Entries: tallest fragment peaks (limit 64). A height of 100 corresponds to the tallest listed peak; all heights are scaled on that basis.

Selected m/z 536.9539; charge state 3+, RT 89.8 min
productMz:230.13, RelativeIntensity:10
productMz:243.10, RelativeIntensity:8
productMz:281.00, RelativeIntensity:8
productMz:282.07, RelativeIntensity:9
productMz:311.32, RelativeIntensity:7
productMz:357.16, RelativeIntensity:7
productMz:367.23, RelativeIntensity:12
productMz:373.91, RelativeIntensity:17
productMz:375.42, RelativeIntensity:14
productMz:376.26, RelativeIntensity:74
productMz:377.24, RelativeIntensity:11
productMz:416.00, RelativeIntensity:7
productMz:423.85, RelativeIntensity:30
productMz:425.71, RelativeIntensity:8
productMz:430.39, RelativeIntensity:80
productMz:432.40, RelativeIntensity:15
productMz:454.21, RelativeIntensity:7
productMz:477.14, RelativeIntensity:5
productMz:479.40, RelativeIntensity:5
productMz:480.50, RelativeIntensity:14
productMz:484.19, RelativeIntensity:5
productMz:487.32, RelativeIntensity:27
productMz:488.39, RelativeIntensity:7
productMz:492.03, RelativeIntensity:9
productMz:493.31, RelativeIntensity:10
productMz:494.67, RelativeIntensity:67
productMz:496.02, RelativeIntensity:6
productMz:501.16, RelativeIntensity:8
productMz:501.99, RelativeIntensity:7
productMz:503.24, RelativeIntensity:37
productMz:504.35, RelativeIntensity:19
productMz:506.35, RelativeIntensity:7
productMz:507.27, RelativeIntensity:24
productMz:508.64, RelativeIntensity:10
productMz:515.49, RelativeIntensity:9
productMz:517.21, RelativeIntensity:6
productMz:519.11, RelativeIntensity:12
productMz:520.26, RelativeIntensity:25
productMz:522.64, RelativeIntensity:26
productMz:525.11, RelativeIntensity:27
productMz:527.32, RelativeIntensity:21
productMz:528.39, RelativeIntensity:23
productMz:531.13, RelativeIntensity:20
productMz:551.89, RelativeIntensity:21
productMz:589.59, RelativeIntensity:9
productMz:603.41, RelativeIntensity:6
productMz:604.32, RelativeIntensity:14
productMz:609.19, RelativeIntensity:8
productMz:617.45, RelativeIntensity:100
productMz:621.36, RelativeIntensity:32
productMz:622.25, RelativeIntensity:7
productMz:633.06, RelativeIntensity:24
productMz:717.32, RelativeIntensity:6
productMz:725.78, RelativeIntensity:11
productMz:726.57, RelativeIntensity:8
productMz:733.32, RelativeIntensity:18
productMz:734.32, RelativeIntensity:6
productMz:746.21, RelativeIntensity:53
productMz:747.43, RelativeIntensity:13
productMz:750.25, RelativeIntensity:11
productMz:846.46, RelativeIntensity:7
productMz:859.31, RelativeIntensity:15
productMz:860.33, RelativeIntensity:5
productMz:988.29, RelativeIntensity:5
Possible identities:
1. [TMT6plex]-DC[Carbamidomethyl]GAILENMK[TMT6plex] (0.99)
Elemental formula: C62[13C]8H119N15[15N]2O21S2 | Protein: WD repeat-containing protein 19 (WDR19, Q8NEZ3) | Location: 845-854 | Stretches of unproven order: D1-I5
Peak labels: 376.26 -> y1, 507.27 -> y2, 621.36 -> y3, 311.32 -> y3++, 750.25 -> y4, 432.40 -> y5++, 746.21 -> b5, 373.91 -> b5++, 859.31 -> b6, 430.39 -> b6++, 988.29 -> b7, 494.67 -> b7++, 551.89 -> b8++, 617.45 -> b9++, 604.32 -> y3-NH3, 733.32 -> y4-NH3, 477.14 -> a2, 633.06 -> b4 or y9++, 531.13 -> p-H2O+++, 377.24 -> y1 iso1, 622.25 -> y3 iso1, 734.32 -> y4-NH3 iso1, 860.33 -> b6 iso1

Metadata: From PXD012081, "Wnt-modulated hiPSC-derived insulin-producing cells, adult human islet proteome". The sample was taken from Homo sapiens. Sample conditions: run type: fraction series; material: hiPSC-derived pancreatic endocrine cells and adult pancreatic islets (mixed in TMT pool); extract: basic pH reversed-phase peptide fraction. Protein digestion was performed with trypsin. The instrument in this experiment was Orbitrap Fusion; ions were fragmented by CID. Fragment masses are of low resolution, good to about 0.5 m/z.